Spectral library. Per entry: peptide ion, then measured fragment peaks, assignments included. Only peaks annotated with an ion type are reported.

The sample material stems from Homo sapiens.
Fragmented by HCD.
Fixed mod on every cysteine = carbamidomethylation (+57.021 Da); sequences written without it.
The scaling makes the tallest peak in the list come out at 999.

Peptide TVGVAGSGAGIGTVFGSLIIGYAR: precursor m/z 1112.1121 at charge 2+
- 120.081  305 immonium F
- 173.129  173 a2
- 175.119  134 y1
- 183.113  62 b2-H2O
- 201.124  342 b2
- 227.176  79 int(LI)
- 240.134  75 b3-H2O
- 246.156  103 y2
- 258.145  332 b3
- 329.182  83 int(GIGT)
- 329.217  123 a4
- 357.213  98 b4
- 466.242  389 y4
- 579.326  372 y5
- 682.360  89 b9-H2O
- 692.414  133 y6
- 949.542  288 y9
- 1096.616  612 y10
- 1195.687  148 y11
- 1353.758  999 y13
- 1523.851  333 y15
Reliability: 0.99

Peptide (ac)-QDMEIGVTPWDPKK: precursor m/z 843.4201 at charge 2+
- 129.103  209 y1-H2O
- 157.098  101 int(GV)
- 171.078  348 b1
- 219.081  100 int(DM-CO)
- 226.157  185 int(PK)
- 247.076  136 int(DM)
- 261.092  148 int(ME)
- 286.106  642 b2
- 372.264  688 y3
- 376.121  500 int(DME)
- 389.152  132 a3
- 399.170  165 int(PWD)
- 417.145  418 b3
- 546.189  592 b4
- 659.277  161 b5
- 716.296  183 b6
- 770.425  604 y6
- 871.476  422 y7
- 970.543  134 y8
- 1027.567  999 y9
- 1140.650  450 y10
Reliability: 0.99

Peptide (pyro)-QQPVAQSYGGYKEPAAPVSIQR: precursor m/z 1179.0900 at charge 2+
- 101.071  55 immonium Q
- 136.076  287 immonium Y
- 169.097  56 int(PA)
- 169.134  737 int(PV-CO)
- 175.119  224 y1
- 197.129  212 int(PV)
- 212.102  59 a2
- 240.097  64 b2
- 268.165  209 int(PVA)
- 309.157  51 a3
- 337.150  246 b3
- 337.186  49 int(PAAP)
- 396.224  178 int(QPVA)
- 408.225  239 a4
- 436.220  543 b4
- 503.293  121 y4
- 507.256  267 b5
- 682.385  45 y6-NH3
- 699.412  509 y6
- 770.441  135 y7
- 938.544  999 y9
- 1067.593  265 y10
- 1195.668  129 y11
- 1472.767  157 y14
- 1722.881  69 y16
Reliability: 0.90

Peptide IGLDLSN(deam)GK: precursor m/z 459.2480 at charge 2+
- 129.104  489 y1-H2O
- 130.088  323 y1-NH3
- 143.120  379 a2
- 147.115  500 y1
- 171.115  552 b2
- 399.228  236 b4
- 634.294  942 y6
- 747.381  337 y7
- 804.402  999 y8
Reliability: 0.90

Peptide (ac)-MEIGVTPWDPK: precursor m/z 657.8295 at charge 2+
- 129.104  85 y1-H2O
- 146.065  280 a1
- 147.114  61 y1
- 171.114  37 int(IG)
- 174.060  728 b1
- 201.125  34 int(VT)
- 215.141  146 int(EI-CO)
- 225.125  60 int(EI-H2O)
- 226.157  99 y2-H2O
- 243.136  34 int(EI)
- 244.168  853 y2
- 256.146  31 int(PW-CO)
- 258.147  82 int(GVT)
- 282.147  38 int(EIG-H2O)
- 284.141  43 int(PW)
- 300.158  83 int(EIG)
- 303.103  999 b2
- 359.195  122 y3
- 371.232  48 int(IGVT)
- 388.193  134 a3
- 399.170  849 int(PWD)
- 416.189  294 b3
- 473.211  466 b4
- 500.218  377 int(TPWD)
- 545.278  54 y4
- 572.280  44 b5
- 642.330  690 y5
- 673.327  38 b6
- 725.368  57 y6-H2O
- 743.379  524 y6
- 842.448  167 y7
- 899.470  853 y8
- 1012.555  147 y9
Reliability: 0.99